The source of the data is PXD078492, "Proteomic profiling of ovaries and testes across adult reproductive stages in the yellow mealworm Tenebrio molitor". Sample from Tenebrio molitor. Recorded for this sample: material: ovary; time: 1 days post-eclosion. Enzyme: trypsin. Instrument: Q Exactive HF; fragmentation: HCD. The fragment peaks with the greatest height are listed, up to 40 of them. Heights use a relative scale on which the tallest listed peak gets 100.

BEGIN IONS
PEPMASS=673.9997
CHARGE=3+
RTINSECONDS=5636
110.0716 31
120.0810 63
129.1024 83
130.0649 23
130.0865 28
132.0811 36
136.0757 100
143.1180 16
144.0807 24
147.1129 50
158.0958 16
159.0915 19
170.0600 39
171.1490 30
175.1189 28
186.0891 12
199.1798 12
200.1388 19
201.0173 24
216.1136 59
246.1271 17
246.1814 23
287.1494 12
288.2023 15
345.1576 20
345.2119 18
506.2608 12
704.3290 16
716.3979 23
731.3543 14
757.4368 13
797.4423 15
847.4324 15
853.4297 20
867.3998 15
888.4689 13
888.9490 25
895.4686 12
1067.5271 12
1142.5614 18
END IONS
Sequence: (+57.02)-WAARPWQGYMANADVVK
Probability: 0.35
Observed mass: 2018.977 Da
Explained peaks:
147.1129: y1 +K
246.1814: y2 +V
716.3979: y7
847.4324: y8 +M
1067.5271: y10 +GY
853.4297: y15^2+
888.9490: y16^2+ +A
129.1024: y1-H2O
130.0865: y1-NH3
731.3543: y13-NH3^2+
216.1136: a1
287.1494: a2
136.0757: Y immonium
159.0915: W immonium